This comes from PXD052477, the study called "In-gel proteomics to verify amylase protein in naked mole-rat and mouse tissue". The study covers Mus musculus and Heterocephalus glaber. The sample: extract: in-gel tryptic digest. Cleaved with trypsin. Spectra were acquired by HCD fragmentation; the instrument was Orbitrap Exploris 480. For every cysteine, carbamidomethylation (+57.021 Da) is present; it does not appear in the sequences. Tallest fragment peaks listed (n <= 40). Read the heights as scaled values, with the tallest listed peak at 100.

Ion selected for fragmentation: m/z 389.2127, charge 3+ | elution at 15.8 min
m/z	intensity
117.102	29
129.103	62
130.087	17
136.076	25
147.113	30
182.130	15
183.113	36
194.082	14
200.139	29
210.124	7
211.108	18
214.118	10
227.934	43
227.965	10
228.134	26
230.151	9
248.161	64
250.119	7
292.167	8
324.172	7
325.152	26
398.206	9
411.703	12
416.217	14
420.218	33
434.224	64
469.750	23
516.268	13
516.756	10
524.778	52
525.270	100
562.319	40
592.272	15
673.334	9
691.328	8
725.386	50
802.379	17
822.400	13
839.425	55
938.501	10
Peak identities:
- 147.11: y(1)+
- 248.16: y(2)+
- 434.22: y(4)+
- 562.32: y(5)+
- 725.39: y(6)+
- 839.43: y(7)+
- 420.22: y(7)++
- 938.50: y(8)+
- 469.75: y(8)++
- 228.13: b(2)+
- 129.10: y(1)-H2O+
- 130.09: y(1)-NH3+
- 230.15: y(2)-H2O+
- 416.22: y(4)-H2O+
- 822.40: y(7)-NH3+
- 411.70: y(7)-NH3++
- 524.78: y(9)-H2O++
- 525.27: y(9)-NH3++
- 210.12: b(2)-H2O+
- 211.11: b(2)-NH3+
- 200.14: a(2)+
- 214.12: internal VN
- 292.17: internal YK
- 136.08: Imm-Y
Proposed peptide: VQVNYKGETK, confident
Theoretical neutral mass: 1164.6139 Da; Precursor error: +2.0 ppm; Bonds covered: 7 of 9; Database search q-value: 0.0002